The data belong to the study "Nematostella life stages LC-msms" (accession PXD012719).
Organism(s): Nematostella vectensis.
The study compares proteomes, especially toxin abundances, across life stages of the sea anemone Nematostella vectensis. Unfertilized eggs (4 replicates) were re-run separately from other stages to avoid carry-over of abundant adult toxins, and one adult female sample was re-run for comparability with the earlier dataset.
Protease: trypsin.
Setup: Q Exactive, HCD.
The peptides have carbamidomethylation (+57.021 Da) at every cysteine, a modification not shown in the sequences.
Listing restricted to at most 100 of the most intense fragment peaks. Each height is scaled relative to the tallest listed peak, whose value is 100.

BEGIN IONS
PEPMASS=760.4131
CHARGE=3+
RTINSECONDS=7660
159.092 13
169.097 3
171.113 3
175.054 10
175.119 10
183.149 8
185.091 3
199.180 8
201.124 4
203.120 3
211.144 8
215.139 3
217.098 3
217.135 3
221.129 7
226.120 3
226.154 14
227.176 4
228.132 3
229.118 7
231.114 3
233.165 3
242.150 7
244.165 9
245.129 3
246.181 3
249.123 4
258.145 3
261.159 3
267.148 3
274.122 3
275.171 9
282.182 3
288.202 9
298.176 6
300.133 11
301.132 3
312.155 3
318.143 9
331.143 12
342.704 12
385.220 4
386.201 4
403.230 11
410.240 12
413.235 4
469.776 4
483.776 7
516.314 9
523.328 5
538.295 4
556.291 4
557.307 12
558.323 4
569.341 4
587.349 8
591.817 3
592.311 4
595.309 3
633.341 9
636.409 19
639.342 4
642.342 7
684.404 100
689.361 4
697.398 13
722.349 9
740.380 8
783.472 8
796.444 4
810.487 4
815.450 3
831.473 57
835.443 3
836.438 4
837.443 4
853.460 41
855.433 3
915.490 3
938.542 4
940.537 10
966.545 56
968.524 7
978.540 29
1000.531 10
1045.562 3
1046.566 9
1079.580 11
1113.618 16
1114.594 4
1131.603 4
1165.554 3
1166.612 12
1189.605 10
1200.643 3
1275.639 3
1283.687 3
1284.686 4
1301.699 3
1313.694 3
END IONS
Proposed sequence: IGCPKPSLIFSTFFPALQGAK
Probability correct: 99%
PTMs: only the fixed ones
Formula: C108H167N25O27S
Calculated monoisotopic mass: 2278.2184 Da
Precursor error: -0.4 ppm
Explained intensity: 67%
Backbone bonds with an ion: 15 of 20
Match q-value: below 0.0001
Protein: Tryptophan--tRNA ligase, cytoplasmic (NEMVEDRAFT_v1g217048, A7ST23)
Residues: 252-272
Species: Nematostella vectensis
Observed mass: 2278.217 Da
Order taken from the database: I1-G2, P4-K5, P6-S7, G19-K21
Peak identities: y7 (684.404), y8 (831.473), b9 (966.545), b8 (853.460), y9 (978.540), PKPSLI internal (636.409), b10 (1113.618), PK internal (226.154), y7++ (342.704), b3 (331.143), PKPS internal (410.240), y11 (1166.612), b10++ (557.307), y10 (1079.580), y4 (403.230), y5 (516.314), y3 (275.171), y6 (587.349), b7 (740.380), LI-CO internal (199.180), LQ internal (242.150), b9++ (483.776), b12-H2O++ (642.342), TF-CO internal (221.129), PSL internal (298.176), TF internal (249.123), b12-H2O M+1 (1284.686), b11-NH3++ (592.311), y4-NH3 (386.201), PALQGA internal (538.295), LI internal (227.176), y2-NH3 (201.124), y4-H2O (385.220), b5 (556.291), b8-NH3 (836.438), FP-CO internal (217.135), b2 (171.113), PAL internal (282.182), b12 (1301.699), b8-H2O (835.443), b11 (1200.643), b12-H2O (1283.687), TF-H2O internal (231.114), IF-CO internal (233.165), IF internal (261.159), y3-NH3 (258.145), y12 (1313.694), PA internal (169.097), PS internal (185.091), b11-H2O++ (591.817), FP internal (245.129)